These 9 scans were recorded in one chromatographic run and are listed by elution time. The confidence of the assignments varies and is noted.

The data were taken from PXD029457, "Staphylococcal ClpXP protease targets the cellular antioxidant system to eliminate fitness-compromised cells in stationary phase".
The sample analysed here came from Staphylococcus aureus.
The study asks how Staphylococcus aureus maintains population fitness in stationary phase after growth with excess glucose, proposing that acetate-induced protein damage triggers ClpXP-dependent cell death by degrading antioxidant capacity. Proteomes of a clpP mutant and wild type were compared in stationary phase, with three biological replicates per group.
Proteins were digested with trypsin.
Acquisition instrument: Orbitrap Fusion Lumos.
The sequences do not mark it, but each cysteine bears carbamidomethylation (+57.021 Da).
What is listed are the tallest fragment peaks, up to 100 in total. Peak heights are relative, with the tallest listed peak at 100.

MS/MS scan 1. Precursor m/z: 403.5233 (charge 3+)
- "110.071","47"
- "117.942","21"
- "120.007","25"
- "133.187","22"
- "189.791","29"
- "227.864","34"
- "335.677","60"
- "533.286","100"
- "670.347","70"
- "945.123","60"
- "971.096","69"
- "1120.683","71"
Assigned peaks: y5 at 533.286; y6 at 670.347; y6^2 at 335.677; immonium H at 110.071
Top hit: LM[Oxidation]YDHGMIGR
Estimated confidence: 0.60
Precursor neutral mass: 1207.548 Da

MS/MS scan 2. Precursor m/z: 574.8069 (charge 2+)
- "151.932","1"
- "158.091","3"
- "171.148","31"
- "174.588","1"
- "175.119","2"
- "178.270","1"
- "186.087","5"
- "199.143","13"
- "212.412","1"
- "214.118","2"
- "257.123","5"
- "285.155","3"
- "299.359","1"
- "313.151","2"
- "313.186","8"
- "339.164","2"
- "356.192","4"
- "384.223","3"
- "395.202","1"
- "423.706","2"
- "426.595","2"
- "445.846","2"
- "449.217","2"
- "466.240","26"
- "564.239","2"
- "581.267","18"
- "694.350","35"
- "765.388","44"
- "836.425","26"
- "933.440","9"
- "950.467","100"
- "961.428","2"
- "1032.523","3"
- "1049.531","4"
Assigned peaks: y1 at 175.119; y3 at 395.202; y4 at 466.240; y5 at 581.267; y6 at 694.350; y7 at 765.388; y8 at 836.425; y9 at 950.467; y10 at 1049.531; b2 at 199.143; b3 at 313.186; b4 at 384.223; y1-17 at 158.091; y4-17 at 449.217; y5-17 at 564.239; y6-17^2 at 339.164; y9-17 at 933.440; a2 at 171.148; int. NA at 186.087; int. VN at 214.118; int. NAA at 257.123; int. VNA at 285.155; int. VNAA at 356.192
Top hit: VVNAAIDAGYR
Estimated confidence: 0.99
Modifications: none; Precursor neutral mass: 1147.599 Da

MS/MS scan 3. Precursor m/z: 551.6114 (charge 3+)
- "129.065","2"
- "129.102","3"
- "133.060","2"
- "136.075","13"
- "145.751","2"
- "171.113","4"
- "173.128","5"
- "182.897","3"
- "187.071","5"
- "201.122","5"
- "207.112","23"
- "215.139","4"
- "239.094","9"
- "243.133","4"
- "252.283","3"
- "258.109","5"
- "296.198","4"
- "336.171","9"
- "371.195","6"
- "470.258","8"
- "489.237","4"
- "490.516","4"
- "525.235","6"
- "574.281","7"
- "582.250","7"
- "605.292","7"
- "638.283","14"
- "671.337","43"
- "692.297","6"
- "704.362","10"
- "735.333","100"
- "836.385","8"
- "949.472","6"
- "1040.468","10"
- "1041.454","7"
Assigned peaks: y6 at 638.283; y7 at 735.333; y8 at 836.385; y9 at 949.472; b6 at 605.292; b7 at 704.362; y1-18 at 129.102; y6-64 at 574.281; y7-64 at 671.337; a2 at 207.112; int. GA at 129.065; int. LT at 215.139; int. EL at 243.133; int. GAE at 258.109; int. GAEL at 371.195; immonium Y at 136.075
Top hit: AYGAELVLTPGSEAM[Oxidation]K
Estimated confidence: 0.90
Modifications: oxidation on M15; Precursor neutral mass: 1651.812 Da

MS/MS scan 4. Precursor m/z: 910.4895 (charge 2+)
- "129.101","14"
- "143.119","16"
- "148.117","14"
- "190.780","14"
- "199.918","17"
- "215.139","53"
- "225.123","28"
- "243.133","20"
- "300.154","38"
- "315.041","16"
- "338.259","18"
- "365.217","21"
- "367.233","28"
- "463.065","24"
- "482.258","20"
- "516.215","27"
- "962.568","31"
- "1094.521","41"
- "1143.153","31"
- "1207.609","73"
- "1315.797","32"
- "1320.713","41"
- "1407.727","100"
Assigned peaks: y3 at 365.217; y9 at 1094.521; y10 at 1207.609; y11 at 1320.713; y12 at 1407.727; b2 at 243.133; b3 at 300.154; y1-18 at 129.101; b2-18 at 225.123; b5-18 at 482.258; a2 at 215.139
Top hit: EIGISLLEEDKIDFAK
Estimated confidence: 0.90
Modifications: none; Precursor neutral mass: 1818.964 Da

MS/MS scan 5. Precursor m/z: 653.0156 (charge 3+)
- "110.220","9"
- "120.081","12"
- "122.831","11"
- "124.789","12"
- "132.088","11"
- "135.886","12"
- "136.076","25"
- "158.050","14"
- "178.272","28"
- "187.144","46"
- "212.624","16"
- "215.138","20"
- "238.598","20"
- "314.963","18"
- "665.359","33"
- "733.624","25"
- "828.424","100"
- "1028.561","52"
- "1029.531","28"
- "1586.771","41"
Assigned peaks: y6 at 665.359; y7 at 828.424; y9 at 1028.561; b2 at 215.138; a2 at 187.144; immonium F at 120.081; immonium Y at 136.076
Top hit: TISDVQSVVSLYGQSFVK
Estimated confidence: 0.60
Precursor neutral mass: 1956.025 Da

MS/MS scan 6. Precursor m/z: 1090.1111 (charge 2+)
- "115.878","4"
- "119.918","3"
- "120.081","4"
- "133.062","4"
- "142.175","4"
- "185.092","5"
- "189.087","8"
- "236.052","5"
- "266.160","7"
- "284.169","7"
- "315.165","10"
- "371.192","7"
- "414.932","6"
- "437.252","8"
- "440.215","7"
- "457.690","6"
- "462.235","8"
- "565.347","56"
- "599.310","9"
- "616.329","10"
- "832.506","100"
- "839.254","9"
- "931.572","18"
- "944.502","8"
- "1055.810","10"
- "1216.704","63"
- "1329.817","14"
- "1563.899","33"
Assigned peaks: y2 at 284.169; y5 at 565.347; y8 at 832.506; y9 at 931.572; y12 at 1216.704; y15 at 1563.899; b2 at 189.087; b6 at 616.329; y2-18 at 266.160; b4-18 at 371.192; b6-17 at 599.310; int. ISN at 315.165; int. NIYA at 462.235
Top hit: TSISNIYAIGDIVPGLPLAHK
Estimated confidence: 0.90
Modifications: none; Precursor neutral mass: 2178.208 Da

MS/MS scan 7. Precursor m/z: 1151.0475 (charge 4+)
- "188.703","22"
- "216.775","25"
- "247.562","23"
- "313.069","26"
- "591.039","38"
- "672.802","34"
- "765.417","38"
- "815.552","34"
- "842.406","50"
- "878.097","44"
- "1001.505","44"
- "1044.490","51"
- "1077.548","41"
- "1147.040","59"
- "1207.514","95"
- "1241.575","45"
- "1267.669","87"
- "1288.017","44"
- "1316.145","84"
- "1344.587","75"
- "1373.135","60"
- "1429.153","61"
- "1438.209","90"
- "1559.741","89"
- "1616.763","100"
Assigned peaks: y7 at 842.406; y10 at 1207.514; y11 at 1344.587; y11^2 at 672.802; y23^2 at 1316.145
Top hit: LSDEQENEIEALLDQENPELPRPVGNDIVHYSDYFEGAQK
Estimated confidence: 0.60
Precursor neutral mass: 4600.161 Da

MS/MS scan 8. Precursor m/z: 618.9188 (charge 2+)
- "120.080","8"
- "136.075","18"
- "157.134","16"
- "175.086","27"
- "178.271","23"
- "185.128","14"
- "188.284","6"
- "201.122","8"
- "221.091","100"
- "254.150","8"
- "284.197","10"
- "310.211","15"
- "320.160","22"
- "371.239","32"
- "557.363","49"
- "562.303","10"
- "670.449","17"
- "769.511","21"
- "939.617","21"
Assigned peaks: y5 at 557.363; y6 at 670.449; y7 at 769.511; y9 at 939.617; b2 at 185.128; a2 at 157.134; int. LLG at 284.197; int. VIP at 310.211
Top hit: ALLGLVIPLVTK
Estimated confidence: 0.90
Modifications: none; Precursor neutral mass: 1235.823 Da

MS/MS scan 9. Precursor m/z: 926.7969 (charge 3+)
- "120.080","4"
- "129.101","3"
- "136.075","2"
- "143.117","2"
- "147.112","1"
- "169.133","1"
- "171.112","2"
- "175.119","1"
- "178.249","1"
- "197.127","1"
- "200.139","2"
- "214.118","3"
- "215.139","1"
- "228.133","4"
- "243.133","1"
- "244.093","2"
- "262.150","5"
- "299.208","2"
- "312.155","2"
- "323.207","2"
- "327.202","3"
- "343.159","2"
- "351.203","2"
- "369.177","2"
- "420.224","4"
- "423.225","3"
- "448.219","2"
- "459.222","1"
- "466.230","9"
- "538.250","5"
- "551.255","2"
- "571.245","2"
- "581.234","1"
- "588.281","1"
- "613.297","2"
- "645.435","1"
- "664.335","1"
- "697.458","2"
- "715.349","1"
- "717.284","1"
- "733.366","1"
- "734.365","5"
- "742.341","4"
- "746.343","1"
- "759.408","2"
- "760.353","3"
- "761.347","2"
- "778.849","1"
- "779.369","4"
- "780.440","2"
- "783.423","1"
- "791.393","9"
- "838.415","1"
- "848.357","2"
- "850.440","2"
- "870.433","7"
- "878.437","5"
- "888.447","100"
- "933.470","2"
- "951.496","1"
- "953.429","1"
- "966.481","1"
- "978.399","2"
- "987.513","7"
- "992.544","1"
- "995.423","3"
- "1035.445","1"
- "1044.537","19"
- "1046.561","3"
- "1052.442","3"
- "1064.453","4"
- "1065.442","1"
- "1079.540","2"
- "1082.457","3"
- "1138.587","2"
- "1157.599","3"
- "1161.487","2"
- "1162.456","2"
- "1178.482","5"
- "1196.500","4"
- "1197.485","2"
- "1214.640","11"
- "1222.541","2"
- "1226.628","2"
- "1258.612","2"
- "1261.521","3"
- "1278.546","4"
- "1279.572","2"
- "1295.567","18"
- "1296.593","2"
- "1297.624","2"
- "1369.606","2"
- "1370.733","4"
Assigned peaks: y1 at 147.112; y3 at 423.225; y4 at 538.250; y6 at 734.365; y7 at 791.393; y8 at 888.447; y9 at 987.513; y10 at 1044.537; y12 at 1214.640; y14 at 1370.733; b2 at 214.118; b3 at 343.159; b5 at 571.245; b7 at 848.357; b8 at 995.423; b9 at 1082.457; b10 at 1196.500; b11 at 1295.567; y1-18 at 129.101; y8-18 at 870.433; y16-17^2 at 783.423; b6-17 at 717.284; b8-17 at 978.399; b9-18 at 1064.453; b9-17 at 1065.442; b10-18 at 1178.482; b11-17 at 1278.546; int. LG-28 at 143.117; int. VP-28 at 169.133; int. LG at 171.112; int. VP at 197.127; int. GIG at 228.133; int. NE at 244.093; int. PVD at 312.155; int. NVL at 327.202; int. VPGP at 351.203; int. GPVD at 369.177; int. FSNV at 448.219; int. PVDF at 459.222; int. PGPVD at 466.230; int. PGPVDF at 613.297; immonium F at 120.080; immonium Y at 136.075
Top hit: VNENNYNFSNVLGVGIGVPGPVDFEK
Estimated confidence: 0.99
Modifications: none; Precursor neutral mass: 2777.369 Da